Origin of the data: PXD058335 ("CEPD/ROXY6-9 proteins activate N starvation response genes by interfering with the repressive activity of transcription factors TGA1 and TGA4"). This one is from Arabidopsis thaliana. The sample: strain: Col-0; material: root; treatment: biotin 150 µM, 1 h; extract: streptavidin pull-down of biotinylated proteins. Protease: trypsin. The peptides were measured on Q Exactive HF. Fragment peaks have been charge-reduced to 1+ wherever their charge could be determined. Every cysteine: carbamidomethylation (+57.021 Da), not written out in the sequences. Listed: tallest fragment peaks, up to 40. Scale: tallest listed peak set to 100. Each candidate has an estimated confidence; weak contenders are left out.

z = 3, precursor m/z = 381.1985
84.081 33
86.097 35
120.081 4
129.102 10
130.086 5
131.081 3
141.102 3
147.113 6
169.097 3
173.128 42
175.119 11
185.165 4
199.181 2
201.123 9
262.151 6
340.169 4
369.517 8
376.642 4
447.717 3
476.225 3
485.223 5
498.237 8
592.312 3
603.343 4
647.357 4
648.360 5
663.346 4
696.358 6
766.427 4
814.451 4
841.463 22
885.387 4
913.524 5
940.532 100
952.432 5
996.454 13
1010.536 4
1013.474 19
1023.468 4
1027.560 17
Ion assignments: no ion series assigned
Best candidate: unknown